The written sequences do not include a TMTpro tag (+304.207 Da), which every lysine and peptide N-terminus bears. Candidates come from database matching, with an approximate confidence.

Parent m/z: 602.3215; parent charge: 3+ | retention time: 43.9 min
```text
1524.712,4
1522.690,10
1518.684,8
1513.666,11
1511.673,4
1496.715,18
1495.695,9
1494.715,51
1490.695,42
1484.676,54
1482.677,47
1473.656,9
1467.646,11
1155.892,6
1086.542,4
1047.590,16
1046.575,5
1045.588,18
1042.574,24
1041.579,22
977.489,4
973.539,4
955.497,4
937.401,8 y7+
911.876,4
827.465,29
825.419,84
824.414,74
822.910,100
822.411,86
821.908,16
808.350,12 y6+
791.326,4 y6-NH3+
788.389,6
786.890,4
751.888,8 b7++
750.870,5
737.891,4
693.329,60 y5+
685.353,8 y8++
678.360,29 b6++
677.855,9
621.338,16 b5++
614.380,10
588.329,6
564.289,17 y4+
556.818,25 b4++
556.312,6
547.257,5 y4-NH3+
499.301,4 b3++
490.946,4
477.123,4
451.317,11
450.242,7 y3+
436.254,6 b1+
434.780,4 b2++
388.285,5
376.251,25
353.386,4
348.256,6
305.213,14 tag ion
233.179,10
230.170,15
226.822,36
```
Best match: MKEDENFQR [firm, 99%]
Precursor error: -0.4 ppm | Backbone bonds with an ion: 7 of 8 | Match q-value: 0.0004 | From protein: General secretory pathway protein K (Bd1587, Q6MMN9) | Measured neutral mass: 1803.943 Da | Order not fixed by the main ion series: Q8-R9

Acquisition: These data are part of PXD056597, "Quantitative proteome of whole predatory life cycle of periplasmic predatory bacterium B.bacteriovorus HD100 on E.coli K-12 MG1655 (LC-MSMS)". The sample comes from Bdellovibrio bacteriovorus HD100. Sample conditions: strain: HD100 and K-12 MG1655; material: cell pellet; genotype: wild type; medium: Ca/HEPES buffer. The sample was digested using trypsin. The experiment used Orbitrap Fusion Lumos as its mass spectrometer.